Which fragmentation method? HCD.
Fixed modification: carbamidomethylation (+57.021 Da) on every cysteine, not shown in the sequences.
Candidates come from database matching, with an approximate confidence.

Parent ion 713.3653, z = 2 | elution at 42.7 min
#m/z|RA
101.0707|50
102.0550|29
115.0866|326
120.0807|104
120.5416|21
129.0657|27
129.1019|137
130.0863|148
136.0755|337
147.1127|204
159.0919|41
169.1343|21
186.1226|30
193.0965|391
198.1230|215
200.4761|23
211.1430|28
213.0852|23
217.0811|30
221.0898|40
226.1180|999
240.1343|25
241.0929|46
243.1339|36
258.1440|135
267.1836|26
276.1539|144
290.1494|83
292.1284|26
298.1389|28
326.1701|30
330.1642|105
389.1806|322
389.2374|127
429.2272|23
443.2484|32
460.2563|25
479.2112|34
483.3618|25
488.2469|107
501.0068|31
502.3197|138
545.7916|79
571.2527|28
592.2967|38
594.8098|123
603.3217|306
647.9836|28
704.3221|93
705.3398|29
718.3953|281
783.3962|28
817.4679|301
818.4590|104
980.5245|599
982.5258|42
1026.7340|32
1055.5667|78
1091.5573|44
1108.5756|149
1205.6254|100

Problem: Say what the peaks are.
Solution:
  147.1127 y1 +K
  276.1539 y2 +E
  389.2374 y3 +L
  502.3197 y4 +I
  718.3953 y6 +SE
  817.4679 y7 +V
  980.5245 y8 +Y
  1108.5756 y9 +Q
  1205.6254 y10 +P
  603.3217 y10++
  221.0898 b2 +GY
  129.1019 y1-H2O
  130.0863 y1-NH3
  258.1440 y2-H2O
  1091.5573 y9-NH3
  545.7916 y9-H2O++
  594.8098 y10-NH3++
  193.0965 a2
  290.1494 a3
  198.1230 internal PQ-CO
  217.0811 internal SE
  226.1180 internal PQ
  243.1339 internal EI
  292.1284 internal QY
  330.1642 internal SEI
  389.1806 internal YPQ
  443.2484 internal SEIL
  479.2112 internal YVSE
  488.2469 internal PQYV
  704.3221 internal PQYVSE
  101.0707 imm. Q
  102.0550 imm. E
  136.0755 imm. Y

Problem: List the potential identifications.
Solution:
1) GYPQYVSEILEK [99%]

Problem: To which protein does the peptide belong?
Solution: Leucine-rich PPR motif-containing protein, mitochondrial (LRPPRC, P42704), residues 316 to 327.